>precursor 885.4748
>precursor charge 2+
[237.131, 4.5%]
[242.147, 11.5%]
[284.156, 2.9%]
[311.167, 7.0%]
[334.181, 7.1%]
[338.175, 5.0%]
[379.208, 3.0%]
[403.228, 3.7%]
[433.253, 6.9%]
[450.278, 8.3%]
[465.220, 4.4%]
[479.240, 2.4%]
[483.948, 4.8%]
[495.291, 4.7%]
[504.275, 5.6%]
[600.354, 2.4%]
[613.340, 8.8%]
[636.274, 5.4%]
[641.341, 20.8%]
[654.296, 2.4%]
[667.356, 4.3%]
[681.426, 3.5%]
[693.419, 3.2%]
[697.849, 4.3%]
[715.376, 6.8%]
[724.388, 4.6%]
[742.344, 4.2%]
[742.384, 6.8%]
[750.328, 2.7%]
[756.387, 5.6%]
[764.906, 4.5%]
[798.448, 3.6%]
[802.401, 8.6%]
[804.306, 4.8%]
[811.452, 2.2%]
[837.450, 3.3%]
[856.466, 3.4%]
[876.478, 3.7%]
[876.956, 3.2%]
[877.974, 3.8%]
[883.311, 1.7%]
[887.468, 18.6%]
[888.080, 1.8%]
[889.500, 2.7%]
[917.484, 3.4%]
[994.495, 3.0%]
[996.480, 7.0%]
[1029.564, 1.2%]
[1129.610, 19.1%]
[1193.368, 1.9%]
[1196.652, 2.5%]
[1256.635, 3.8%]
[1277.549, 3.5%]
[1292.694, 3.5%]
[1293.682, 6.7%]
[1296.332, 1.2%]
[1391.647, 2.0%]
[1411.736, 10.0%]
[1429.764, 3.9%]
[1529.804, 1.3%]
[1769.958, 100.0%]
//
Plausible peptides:
- GAIVHYTILNNHVYR (confidence 99%)
PTMs: none; Chemical formula: C81H124N24O21; Monoisotopic mass: 1768.9373 Da; Matched intensity: 55%; Bond coverage: 8 of 14; Protein: Protein O-glucosyltransferase 3 (POGLUT3, Q7Z4H8); Residues: 191-205; Species: Homo sapiens
Matched peaks: [(242.147, "b3"), (465.220, "internal NNHV"), (479.240, "internal LNNH"), (641.341, "b6"), (667.356, "b12^2"), (715.376, "y11^2"), (724.388, "b7-18"), (742.384, "b7"), (756.387, "y12-17^2"), (764.906, "y12^2"), (802.401, "y6"), (837.450, "b8-18"), (876.478, "prec-18^2"), (876.956, "prec-17^2"), (1129.610, "y9"), (1196.652, "b11"), (1292.694, "y10"), (1411.736, "y11-18"), (1769.958, "prec")]

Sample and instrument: The sample derives from Homo sapiens. Digest: trypsin. Which instrument? timsTOF Pro. Fragments with a clear isotope pattern were recalculated as singly charged ions.